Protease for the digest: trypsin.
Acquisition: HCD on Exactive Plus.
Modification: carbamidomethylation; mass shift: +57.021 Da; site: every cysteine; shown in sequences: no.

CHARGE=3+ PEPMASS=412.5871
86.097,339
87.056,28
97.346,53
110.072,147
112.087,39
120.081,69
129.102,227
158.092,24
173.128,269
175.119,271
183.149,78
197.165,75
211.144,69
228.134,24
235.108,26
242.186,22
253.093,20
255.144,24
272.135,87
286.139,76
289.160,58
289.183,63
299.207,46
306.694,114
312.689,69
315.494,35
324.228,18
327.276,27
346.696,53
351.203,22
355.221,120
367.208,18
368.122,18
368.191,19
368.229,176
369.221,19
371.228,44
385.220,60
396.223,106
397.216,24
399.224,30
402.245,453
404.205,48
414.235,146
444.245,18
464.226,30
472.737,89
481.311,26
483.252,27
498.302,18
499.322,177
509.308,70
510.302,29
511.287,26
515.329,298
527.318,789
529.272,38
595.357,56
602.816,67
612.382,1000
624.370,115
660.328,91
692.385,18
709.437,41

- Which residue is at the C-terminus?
  It is arginine (R).

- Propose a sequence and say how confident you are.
  KLGDLPPILNR
Est. probability: 0.99
Lower-ranked matches: -

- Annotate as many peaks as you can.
  Imm-L/I at 86.097, Imm-N at 87.056, Imm-R-NH3 at 112.087, y1-NH3 at 158.092, y1 at 175.119, internal LP-CO at 183.149, internal LP at 211.144, internal LN at 228.134, b2 at 242.186, y2-NH3 at 272.135, internal LGD at 286.139, y2 at 289.160, b3 at 299.207, y5 2+ at 306.694, b6 2+ at 312.689, internal PIL at 324.228, y6 2+ at 355.221, y3-NH3 at 385.220, b4-H2O at 396.223, internal LGDL at 399.224, y3 at 402.245, b4 at 414.235, y4-NH3 at 498.302, a5 at 499.322, b5-H2O at 509.308, y4 at 515.329, b5 at 527.318, y5-NH3 at 595.357, y5 at 612.382, b6 at 624.370, y6 at 709.437

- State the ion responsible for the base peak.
  The peak at m/z 612.382 is assigned to y5, which represents the last 5 residues (PILNR), charge 1+.

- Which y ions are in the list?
  y1, y2, y3, y4, y5 and y6.

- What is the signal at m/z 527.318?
  m/z 527.318 is assigned as b5, that is, the first 5 residues (KLGDL), charge 1+.